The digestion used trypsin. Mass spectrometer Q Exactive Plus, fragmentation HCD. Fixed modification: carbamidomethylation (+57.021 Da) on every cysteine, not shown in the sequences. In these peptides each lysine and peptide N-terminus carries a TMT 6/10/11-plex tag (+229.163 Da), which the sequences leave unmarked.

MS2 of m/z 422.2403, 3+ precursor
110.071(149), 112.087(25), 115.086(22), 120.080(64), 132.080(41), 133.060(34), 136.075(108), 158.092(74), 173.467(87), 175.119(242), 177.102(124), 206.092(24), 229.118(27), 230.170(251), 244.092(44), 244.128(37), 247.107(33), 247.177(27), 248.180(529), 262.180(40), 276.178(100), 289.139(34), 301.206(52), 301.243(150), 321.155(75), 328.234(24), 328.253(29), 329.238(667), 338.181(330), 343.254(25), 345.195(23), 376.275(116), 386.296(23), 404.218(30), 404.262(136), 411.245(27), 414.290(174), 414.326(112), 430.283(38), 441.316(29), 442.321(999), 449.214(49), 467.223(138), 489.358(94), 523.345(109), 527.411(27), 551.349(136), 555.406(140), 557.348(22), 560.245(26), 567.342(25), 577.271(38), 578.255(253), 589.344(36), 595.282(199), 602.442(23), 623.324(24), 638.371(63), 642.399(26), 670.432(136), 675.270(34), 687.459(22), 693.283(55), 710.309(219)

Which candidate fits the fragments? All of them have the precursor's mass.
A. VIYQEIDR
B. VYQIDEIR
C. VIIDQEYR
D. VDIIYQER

Answer: C

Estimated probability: 99%
Peaks accounted for:
112.087: imm. R-NH3
136.075: imm. Y
158.092: y1-NH3
175.119: y1
229.118: int. ID
230.170: intact tag
244.092: int. DQ
289.139: y4-H2O^2+
301.243: a1
321.155: y2-NH3
329.238: b1
338.181: y2
414.326: a2
442.321: b2
449.214: y3-H2O
467.223: y3
527.411: a3
555.406: b3
577.271: y4-H2O
578.255: y4-NH3
595.282: y4
670.432: b4
693.283: y5-NH3
710.309: y5